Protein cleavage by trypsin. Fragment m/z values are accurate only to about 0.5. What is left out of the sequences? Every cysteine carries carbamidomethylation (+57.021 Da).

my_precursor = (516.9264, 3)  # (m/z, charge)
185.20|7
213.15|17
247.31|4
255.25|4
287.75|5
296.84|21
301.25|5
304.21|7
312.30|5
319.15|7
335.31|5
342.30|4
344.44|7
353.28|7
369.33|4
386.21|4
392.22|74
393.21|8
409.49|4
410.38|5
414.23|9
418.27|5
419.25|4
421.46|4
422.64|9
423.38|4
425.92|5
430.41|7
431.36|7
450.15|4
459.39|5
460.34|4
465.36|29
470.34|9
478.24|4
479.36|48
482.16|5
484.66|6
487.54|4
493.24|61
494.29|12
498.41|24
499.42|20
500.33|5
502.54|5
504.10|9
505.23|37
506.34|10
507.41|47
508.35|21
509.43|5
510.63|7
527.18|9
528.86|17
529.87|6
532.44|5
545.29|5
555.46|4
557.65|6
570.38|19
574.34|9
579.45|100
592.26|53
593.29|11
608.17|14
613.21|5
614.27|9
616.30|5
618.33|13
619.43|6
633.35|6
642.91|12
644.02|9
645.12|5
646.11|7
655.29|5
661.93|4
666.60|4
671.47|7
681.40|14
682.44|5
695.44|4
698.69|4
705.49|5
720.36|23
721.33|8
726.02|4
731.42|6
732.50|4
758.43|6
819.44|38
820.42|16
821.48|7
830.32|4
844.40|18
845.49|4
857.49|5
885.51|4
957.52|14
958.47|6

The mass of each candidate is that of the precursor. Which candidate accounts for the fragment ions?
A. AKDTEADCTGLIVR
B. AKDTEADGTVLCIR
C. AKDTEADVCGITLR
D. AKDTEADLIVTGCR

(D)
The matched b and y ions number 7 for A, 7 for B, 7 for C and 20 for D.

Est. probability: 99%
Assigned peaks:
392.22	y3
493.24	y4
592.26	y5
296.84	y5^2+
545.29	b5
616.30	b6
731.42	b7
844.40	b8
422.64	b8^2+
957.52	b9
479.36	b9^2+
528.86	b10^2+
579.45	b11^2+
608.17	b12^2+
574.34	y5-18
527.18	b5-18
470.34	b9-18^2+
570.38	b11-18^2+
393.21	y3 M+1
494.29	y4 M+1
593.29	y5 M+1
845.49	b8 M+1
958.47	b9 M+1